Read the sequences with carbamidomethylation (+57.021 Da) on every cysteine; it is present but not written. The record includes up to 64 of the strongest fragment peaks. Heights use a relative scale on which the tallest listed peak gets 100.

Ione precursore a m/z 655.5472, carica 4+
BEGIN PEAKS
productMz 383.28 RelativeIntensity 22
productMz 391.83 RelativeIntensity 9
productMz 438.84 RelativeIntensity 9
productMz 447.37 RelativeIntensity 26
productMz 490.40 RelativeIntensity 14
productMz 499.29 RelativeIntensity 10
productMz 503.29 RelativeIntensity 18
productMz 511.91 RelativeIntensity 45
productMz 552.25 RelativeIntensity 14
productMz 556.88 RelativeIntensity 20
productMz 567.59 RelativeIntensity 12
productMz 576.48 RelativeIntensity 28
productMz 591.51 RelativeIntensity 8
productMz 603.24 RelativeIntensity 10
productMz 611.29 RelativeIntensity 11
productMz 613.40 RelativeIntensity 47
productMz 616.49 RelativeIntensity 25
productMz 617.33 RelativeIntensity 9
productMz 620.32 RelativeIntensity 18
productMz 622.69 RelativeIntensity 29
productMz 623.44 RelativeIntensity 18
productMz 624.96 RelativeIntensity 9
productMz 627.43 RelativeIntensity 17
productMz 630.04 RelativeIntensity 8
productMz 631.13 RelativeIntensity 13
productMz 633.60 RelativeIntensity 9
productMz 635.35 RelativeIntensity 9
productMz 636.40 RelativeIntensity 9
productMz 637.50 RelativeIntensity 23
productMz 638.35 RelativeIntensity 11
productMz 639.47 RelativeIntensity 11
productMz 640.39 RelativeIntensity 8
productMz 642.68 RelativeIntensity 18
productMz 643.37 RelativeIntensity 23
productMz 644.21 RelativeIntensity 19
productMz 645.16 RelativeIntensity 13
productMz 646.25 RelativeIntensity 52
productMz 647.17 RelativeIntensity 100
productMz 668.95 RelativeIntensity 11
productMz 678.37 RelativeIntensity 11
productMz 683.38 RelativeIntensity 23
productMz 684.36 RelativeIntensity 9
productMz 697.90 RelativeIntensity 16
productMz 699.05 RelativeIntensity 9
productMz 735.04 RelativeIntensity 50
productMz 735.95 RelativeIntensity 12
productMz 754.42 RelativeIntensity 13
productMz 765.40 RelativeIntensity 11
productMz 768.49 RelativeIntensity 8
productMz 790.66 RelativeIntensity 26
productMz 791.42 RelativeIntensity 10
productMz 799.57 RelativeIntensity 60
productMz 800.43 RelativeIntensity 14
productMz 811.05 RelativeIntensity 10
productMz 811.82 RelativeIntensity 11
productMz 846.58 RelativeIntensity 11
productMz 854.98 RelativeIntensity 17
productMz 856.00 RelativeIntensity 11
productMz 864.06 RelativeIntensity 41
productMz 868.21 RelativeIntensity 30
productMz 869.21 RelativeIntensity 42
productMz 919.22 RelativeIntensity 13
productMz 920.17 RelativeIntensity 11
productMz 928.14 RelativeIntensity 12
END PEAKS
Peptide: HREEVNQEENEIDEDHAEQLR
ID confidence: 99%
Lower-ranked matches: none found
Modifications: none
Formula: C105H163N35O44
Calculated mass: 2618.1593 Da
Share of listed intensity explained: 35%
Cleavages seen: 10 of 20
Assigned peaks: 616.49 -> y5, 868.21 -> y7, 613.40 -> y10++, 735.04 -> y12++, 799.57 -> y13++, 864.06 -> y14++, 928.14 -> y15++, 552.25 -> b4, 765.40 -> b6, 447.37 -> b7++, 511.91 -> b8++, 697.90 -> b11++, 754.42 -> b12++, 811.82 -> b13++, 576.48 -> b9++ or y14+++, 617.33 -> y5 13C

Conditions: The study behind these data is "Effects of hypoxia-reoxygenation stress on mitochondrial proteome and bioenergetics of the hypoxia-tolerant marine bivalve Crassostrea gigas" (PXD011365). Source organism: Magallana gigas. Sample details: material: gill mitochondria; extract: phosphoprotein-enriched mitochondrial proteins. The digestion used trypsin. The fragment scans are low resolution (about ±0.5 m/z).